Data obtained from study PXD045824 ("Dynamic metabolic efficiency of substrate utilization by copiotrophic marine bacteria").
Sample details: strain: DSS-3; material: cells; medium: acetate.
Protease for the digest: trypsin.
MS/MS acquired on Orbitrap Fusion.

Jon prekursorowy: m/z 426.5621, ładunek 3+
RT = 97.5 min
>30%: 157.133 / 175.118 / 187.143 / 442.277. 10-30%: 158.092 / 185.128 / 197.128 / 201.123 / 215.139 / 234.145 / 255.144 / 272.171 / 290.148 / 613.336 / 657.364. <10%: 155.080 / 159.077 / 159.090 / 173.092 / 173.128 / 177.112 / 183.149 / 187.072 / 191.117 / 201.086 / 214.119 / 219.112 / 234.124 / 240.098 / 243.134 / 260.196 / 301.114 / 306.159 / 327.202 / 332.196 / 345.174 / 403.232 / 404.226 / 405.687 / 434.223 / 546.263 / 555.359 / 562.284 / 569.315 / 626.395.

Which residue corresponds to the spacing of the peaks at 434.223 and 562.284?
gap=128.061; residue=glutamine (Q); residue mass=128.059

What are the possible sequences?
  ALFAALEQAESK | 0.99

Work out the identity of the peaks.
- 234.145: y2
- 434.223: y4
- 562.284: y5
- 185.128: b2
- 332.196: b3
- 403.232: b4
- 345.174: y3-H2O
- 173.092: y3-H2O²⁺
- 157.133: a2